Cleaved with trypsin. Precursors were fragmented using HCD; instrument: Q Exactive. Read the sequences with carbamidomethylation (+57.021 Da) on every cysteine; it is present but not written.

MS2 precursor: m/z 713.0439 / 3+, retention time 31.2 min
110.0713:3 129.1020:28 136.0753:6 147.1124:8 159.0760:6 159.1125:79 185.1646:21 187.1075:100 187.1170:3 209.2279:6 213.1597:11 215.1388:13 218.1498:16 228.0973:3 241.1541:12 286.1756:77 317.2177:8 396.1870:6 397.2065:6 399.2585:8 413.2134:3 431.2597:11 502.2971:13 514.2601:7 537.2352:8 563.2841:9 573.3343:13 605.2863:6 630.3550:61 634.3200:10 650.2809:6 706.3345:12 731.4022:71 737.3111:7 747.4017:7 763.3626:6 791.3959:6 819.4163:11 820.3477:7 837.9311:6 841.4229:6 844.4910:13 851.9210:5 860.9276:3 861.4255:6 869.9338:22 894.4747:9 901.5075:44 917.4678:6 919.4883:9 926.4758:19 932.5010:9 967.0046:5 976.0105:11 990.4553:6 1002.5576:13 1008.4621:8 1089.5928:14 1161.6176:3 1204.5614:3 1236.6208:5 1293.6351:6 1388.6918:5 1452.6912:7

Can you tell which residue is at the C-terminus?
K, that is, lysine.

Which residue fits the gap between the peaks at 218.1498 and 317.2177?
Observed difference: 99.0679. Matching residue: valine (V). Residue mass: 99.0684.

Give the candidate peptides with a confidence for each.
SVVIGTKDTM[+15.9949]STGLTGAANVAK
Confidence in the match: almost certain, 99%

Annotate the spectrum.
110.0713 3 unassigned
129.1020 28 y1-H2O
136.0753 6 unassigned
147.1124 8 y1
159.0760 6 internal-GT
159.1125 79 y3^2
185.1646 21 internal-VI-CO
187.1075 100 b2
187.1170 3 unassigned
209.2279 6 unassigned
213.1597 11 internal-VI
215.1388 13 internal-LT
218.1498 16 y2
228.0973 3 unassigned
241.1541 12 unassigned
286.1756 77 b3
317.2177 8 y3
396.1870 6 unassigned
397.2065 6 unassigned
399.2585 8 b4
413.2134 3 unassigned
431.2597 11 y4
502.2971 13 y5
514.2601 7 unassigned
537.2352 8 unassigned
563.2841 9 unassigned
573.3343 13 y6
605.2863 6 unassigned
630.3550 61 y7
634.3200 10 unassigned
650.2809 6 unassigned
706.3345 12 unassigned
731.4022 71 y8
737.3111 7 unassigned
747.4017 7 unassigned
763.3626 6 unassigned
791.3959 6 unassigned
819.4163 11 unassigned
820.3477 7 unassigned
837.9311 6 y18-CH4SO^2
841.4229 6 y17^2
844.4910 13 y9
851.9210 5 unassigned
860.9276 3 y18-H2O^2
861.4255 6 y18-NH3^2
869.9338 22 y18^2
894.4747 9 y19-CH4SO^2
901.5075 44 unassigned
917.4678 6 y19-H2O^2
919.4883 9 unassigned
926.4758 19 y19^2
932.5010 9 unassigned
967.0046 5 y20-H2O^2
976.0105 11 y20^2
990.4553 6 unassigned
1002.5576 13 y11
1008.4621 8 unassigned
1089.5928 14 y12
1161.6176 3 unassigned
1204.5614 3 unassigned
1236.6208 5 b12
1293.6351 6 b13
1388.6918 5 y15-CH4SO
1452.6912 7 y15

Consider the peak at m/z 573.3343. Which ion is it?
At m/z 573.3343: y6, corresponding to the last 6 residues (AANVAK), charge 1+.

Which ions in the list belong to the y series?
y1, y2, y3, y4, y5, y6, y7, y8, y9, y11, y12, y15, y17, y18, y19 and y20.

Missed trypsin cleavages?
The count is 1, after K7.